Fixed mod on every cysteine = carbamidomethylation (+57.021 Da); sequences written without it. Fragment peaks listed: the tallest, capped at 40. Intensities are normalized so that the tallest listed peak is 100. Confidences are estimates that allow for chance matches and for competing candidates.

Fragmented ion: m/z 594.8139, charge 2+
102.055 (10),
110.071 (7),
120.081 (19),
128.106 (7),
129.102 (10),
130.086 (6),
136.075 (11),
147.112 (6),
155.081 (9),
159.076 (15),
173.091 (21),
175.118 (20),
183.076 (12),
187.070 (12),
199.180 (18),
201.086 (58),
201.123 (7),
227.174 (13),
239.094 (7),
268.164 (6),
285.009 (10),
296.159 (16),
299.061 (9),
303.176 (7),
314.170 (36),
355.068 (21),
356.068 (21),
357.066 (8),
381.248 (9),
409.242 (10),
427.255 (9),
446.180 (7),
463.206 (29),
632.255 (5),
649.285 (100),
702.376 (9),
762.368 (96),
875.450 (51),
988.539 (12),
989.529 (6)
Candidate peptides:
1. EALLLWCQR: 0.99
Elemental formula: C53H85N15O14S | Theoretical neutral mass: 1187.6121 Da | Protein match: Alpha-actinin A (abpA, P05095) | Location: 140-148 | Protein's organism: Dictyostelium discoideum | Observed mass: 1187.613 Da | Residues the ladder does not order: E1-A2
Ion assignments:
- a1, 102.055
- a2, 173.091
- y1, 175.118
- b2-H2O, 183.076
- internal LL-CO, 199.180
- b2, 201.086
- internal LL, 227.174
- b3-H2O, 296.159
- y2, 303.176
- b3, 314.170
- b4-H2O, 409.242
- b4, 427.255
- y3-NH3, 446.180
- y3, 463.206
- y4-NH3, 632.255
- y4, 649.285
- y5, 762.368
- y6, 875.450
- y7, 988.539

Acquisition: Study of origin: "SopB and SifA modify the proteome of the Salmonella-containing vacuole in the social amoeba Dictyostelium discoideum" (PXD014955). Species listed for the study: Dictyostelium discoideum and Salmonella enterica subsp. enterica serovar Typhimurium str. 14028S. Recorded for this sample: fraction: gel slice 3. Peptides were generated by digestion with trypsin. Which instrument and fragmentation? Q Exactive and HCD.